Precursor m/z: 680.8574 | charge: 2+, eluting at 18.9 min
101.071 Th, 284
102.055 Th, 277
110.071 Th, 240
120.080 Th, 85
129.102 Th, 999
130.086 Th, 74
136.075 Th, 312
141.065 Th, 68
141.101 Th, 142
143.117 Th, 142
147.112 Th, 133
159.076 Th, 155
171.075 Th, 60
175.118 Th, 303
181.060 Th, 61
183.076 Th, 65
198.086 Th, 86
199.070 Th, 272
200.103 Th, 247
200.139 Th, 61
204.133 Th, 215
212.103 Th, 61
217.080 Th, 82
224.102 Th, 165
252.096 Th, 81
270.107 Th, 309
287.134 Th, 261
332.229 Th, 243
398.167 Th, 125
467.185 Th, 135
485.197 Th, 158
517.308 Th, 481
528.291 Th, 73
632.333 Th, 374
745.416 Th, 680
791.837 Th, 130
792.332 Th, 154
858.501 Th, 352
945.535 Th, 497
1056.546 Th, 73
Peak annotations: 129.102 is y_1-H2O; 745.416 is y_7; 945.535 is y_9; 517.308 is y_5; 632.333 is y_6; 858.501 is y_8; 270.107 is b_3-H2O; 101.071 is imm. Q; 102.055 is a_1; 199.070 is b_2-H2O; 287.134 is int SAQ; 200.103 is int AQ; 332.229 is y_2; 485.197 is b_5-H2O; 159.076 is int SA; 147.112 is y_1; 398.167 is b_4-H2O; 217.080 is b_2; 130.086 is y_1-NH3; 528.291 is y_10-H2O++; 141.065 is int SA-H2O
Match: ESAQSIIDGGAK[Carbamidomethyl]K, probability 75% / another sequence or form, probability 25%
Precursor neutral mass: 1359.700 Da

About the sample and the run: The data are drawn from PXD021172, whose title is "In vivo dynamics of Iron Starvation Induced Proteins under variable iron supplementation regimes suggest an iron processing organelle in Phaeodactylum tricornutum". In terms of species, the sample is from Phaeodactylum tricornutum. Sample conditions: material: cells. Protein cleavage by trypsin. Acquisition instrument: Q Exactive Plus.